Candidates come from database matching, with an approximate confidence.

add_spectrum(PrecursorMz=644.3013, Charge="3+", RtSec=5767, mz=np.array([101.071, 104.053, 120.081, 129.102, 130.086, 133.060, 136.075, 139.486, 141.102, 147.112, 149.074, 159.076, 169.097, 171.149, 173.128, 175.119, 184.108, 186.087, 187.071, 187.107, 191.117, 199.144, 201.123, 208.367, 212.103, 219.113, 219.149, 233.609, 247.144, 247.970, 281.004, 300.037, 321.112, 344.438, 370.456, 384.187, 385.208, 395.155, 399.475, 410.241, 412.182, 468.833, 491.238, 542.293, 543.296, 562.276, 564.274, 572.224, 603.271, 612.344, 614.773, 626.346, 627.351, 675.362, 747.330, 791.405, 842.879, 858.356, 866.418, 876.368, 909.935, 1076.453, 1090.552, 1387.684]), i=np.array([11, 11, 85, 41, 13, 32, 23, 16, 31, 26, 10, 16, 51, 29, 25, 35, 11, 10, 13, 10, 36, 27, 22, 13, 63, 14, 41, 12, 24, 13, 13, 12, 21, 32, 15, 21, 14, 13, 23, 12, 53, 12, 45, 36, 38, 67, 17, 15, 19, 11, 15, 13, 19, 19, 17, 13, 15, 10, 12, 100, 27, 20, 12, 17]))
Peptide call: VFMQPASEGTGIIAGGAMR with a potassium ion in place of a proton (+37.956 Da) (unlocalised), 0.40
Neutral mass: 1929.882 Da
Labelled peaks: 101.071 -> imm Q, 104.053 -> imm M, 120.081 -> imm F, 175.119 -> y1, 186.087 -> internal-AGG, 219.149 -> a2, 247.144 -> b2, 384.187 -> internal-QPAS, 491.238 -> y5, 562.276 -> y6, 675.362 -> y7, 842.879 -> y17^2

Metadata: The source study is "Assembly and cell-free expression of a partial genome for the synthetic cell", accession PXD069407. A multicistronic plasmid carrying several genes relevant to a synthetic cell, forming a partial minimal genome, was expressed in the recombinant PURE cell-free system. Experimental condition: material: cell-free expression reaction (PURE system); time: 16 h at 37 °C; extract: tryptic digest. Peptides were generated by digestion with trypsin. Instrument | Q Exactive.